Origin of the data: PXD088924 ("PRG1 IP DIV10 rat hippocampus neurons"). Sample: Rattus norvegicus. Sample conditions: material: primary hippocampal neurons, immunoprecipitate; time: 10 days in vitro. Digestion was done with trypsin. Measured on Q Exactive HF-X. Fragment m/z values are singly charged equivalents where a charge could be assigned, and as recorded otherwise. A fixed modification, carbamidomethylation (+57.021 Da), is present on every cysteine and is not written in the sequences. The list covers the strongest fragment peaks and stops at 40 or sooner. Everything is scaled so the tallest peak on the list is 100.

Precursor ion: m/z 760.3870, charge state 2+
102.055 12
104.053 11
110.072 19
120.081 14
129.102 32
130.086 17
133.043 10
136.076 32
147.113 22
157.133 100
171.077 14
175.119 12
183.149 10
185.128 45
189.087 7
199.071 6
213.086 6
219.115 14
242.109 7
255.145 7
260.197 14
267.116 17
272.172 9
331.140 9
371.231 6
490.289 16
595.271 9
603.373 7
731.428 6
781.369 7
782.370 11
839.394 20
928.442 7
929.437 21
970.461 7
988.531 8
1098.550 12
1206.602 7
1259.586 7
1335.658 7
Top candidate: AIESMEQQLTELK (prob. 0.99)
Modified residues: none | Elemental formula: C64H110N16O24S | Error: -0.3 ppm | Matched intensity: 51% | Backbone bonds with an ion: 8 of 12 | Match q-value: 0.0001 | Taxon: Rattus norvegicus | Precursor neutral mass: 1518.759 Da | Order not shown by the fragments: A1-I2, S4-M5, E6-Q7, T10-E11
Peaks accounted for:
102.055 12 E immonium
104.053 11 M immonium
110.072 19 none
120.081 14 none
129.102 32 y1-H2O
130.086 17 y1-NH3
133.043 10 none
136.076 32 none
147.113 22 y1
157.133 100 a2
171.077 14 none
175.119 12 none
183.149 10 none
185.128 45 b2
189.087 7 none
199.071 6 none
213.086 6 none
219.115 14 none
242.109 7 none
255.145 7 none
260.197 14 y2
267.116 17 none
272.172 9 none
331.140 9 none
371.231 6 y3-H2O
490.289 16 y4
595.271 9 none
603.373 7 y5
731.428 6 y6
781.369 7 none
782.370 11 none
839.394 20 none
928.442 7 none
929.437 21 none
970.461 7 none
988.531 8 y8
1098.550 12 none
1206.602 7 y10
1259.586 7 none
1335.658 7 y11